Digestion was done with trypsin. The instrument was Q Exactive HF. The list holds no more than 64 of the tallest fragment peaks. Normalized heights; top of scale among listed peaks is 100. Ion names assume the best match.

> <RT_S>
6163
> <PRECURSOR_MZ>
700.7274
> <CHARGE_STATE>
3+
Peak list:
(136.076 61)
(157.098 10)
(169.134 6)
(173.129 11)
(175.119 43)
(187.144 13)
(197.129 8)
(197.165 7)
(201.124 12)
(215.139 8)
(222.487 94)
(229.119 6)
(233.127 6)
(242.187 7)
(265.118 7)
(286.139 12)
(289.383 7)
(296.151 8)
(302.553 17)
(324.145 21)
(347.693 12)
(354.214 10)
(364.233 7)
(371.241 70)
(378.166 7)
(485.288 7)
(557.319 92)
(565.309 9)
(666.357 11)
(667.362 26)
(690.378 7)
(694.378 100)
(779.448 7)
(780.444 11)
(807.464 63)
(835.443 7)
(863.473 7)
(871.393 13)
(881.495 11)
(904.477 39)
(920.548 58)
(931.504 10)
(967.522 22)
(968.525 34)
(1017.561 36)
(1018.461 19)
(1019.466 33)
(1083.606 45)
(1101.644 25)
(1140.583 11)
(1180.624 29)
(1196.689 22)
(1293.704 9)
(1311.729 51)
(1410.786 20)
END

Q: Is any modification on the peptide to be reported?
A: Negative.

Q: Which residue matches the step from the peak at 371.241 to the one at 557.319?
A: The interval measures 186.078 and matches tryptophan (W), residue mass 186.079.

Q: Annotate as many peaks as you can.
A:
136.076  immonium Y
157.098  internal GV
169.134  internal PV-CO
175.119  y1
197.129  internal PV
201.124  internal VE-CO
229.119  internal VE
242.187  b2
286.139  internal GVE
296.151  internal HW-CO
324.145  internal HW
347.693  y5++
354.214  y3-NH3
364.233  internal LIH
371.241  y3
378.166  internal YVD
557.319  y4
690.378  b6
694.378  y5
807.464  y6
904.477  b8
920.548  y7
1017.561  b9
1083.606  y8
1180.624  b10
1196.689  y9
1293.704  b11
1311.729  y10
1410.786  y11

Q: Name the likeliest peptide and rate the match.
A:
* KLGVEYVDLYLIHWPVR: very high
Likely interfering peptide: FVTHVDDGFISTLTNLYR [z=3] - y4 565.309, y5 666.357, b8 871.393, y8 967.522, b9 1018.461